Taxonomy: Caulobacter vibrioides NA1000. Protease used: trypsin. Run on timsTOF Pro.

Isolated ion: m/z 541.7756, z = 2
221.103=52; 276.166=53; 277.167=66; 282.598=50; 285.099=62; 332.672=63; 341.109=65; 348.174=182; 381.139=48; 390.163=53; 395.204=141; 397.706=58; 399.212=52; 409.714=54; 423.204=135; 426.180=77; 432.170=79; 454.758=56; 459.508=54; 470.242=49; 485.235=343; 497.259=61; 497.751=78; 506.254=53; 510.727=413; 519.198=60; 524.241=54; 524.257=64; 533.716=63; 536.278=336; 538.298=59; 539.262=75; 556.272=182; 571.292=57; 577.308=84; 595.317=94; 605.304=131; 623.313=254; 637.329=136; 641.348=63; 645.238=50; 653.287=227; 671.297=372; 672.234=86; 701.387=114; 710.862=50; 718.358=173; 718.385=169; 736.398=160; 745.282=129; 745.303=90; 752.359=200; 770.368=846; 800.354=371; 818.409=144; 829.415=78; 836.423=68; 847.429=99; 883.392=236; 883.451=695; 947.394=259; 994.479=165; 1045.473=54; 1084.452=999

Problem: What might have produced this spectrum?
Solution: AQIVDAHTVE (99%)

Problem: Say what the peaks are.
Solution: y3 = 348.174, b8-H2O^2+ = 409.714, y4 = 485.235, y9-H2O^2+ = 497.259, y9-NH3^2+ = 497.751, y9^2+ = 506.254, y5 = 556.272, y6-H2O = 653.287, y6 = 671.297, b7-NH3 = 718.358, y7-H2O = 752.359, y7 = 770.368, b8-H2O = 818.409, b8 = 836.423, y8 = 883.451, y9-NH3 = 994.479

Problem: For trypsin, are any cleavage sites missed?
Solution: Zero missed sites.

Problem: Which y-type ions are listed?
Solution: y3, y4, y5, y6, y7, y8 and y9.

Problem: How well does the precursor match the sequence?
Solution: Expected m/z 541.7775; deviation -3.5 ppm.

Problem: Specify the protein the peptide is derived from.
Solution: Glutathione reductase (CCNA_02387, A0A0H3C9N8), residues 115 to 124.